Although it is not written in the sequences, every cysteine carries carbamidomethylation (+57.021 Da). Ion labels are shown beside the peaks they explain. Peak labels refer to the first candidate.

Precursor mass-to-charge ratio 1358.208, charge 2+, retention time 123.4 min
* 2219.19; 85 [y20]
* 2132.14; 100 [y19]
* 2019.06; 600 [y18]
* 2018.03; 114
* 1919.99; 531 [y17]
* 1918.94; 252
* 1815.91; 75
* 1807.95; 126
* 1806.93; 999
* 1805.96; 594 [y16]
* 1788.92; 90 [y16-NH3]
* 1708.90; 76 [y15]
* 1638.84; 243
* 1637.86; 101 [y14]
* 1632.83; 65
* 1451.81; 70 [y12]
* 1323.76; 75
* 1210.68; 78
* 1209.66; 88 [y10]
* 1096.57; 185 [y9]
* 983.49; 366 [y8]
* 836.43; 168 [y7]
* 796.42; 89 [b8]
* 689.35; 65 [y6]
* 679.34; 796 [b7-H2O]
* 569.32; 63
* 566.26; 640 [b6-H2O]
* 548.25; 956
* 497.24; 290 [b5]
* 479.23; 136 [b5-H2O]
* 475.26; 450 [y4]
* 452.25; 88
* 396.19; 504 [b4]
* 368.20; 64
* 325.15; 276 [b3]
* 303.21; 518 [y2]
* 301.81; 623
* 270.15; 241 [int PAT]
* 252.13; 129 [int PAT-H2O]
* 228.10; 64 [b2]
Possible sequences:
1. [+42.0106]-ANPATSIVNPAGEEILLFFVDGDKR [confident, 99%]
Mods: acetylation on the N-terminus
Chemical formula: C122H191N31O39
Explained intensity: 65%
Bond coverage: 18 of 24
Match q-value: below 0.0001
From protein: Fucose-specific lectin (SMACR_08704, A0A8S8ZP26)
Taxon: Sordaria macrospora
Measured neutral mass: 2714.401 Da
Residues the ladder does not order: A1-N2, G12-E13, E14-I15, V20-D21, G22-D23, K24-R25

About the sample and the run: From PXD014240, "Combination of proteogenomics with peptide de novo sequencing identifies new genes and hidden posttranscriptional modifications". Species: Sordaria macrospora. Experimental condition: strain: R19027 (wild type); genotype: wild type; genome: PRJNA391581; material: mycelium; time: 7 days; medium: BMM liquid medium; method: trypsin digestion, pH 8. Digestion enzyme: trypsin.